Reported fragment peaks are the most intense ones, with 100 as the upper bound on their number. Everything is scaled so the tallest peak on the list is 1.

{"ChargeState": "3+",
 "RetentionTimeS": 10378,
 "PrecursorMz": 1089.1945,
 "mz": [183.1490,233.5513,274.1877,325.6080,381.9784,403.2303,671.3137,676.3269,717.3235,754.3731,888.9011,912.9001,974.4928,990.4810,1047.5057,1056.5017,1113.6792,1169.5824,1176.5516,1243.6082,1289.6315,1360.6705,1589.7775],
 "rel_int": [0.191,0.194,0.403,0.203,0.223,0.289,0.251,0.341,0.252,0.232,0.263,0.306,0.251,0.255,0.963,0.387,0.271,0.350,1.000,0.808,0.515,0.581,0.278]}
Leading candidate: WSSQIDPELLYSSVAGTAAIEGNSLSADEVR
How sure: 90%
Modifications: none; Chemical formula: C141H221N37O52; Calculated mass: 3264.5786 Da; Share of listed intensity explained: 64%; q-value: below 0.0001; Neutral mass: 3264.562 Da; Order taken from the database: W1-D6, P7-L9, Y11-A15, G16-A18, N23-L25, S26-D28, V30-R31
Interpreted peaks: [(274.1877, "y2+"), (403.2303, "y3+"), (676.3269, "y6+"), (717.3235, "b6+"), (990.4810, "y9+"), (1047.5057, "y10+"), (1056.5017, "b9+"), (1169.5824, "b10+"), (1176.5516, "y11+"), (1289.6315, "y12+"), (1360.6705, "y13+"), (1589.7775, "y16+")]

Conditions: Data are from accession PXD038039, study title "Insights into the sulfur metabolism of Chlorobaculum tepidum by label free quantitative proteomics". Derived from Chlorobaculum tepidum TLS. Recorded for this sample: material: whole cell lysate; time: 40 hours post incubation. Enzyme: trypsin. Fragmentation was done with HCD.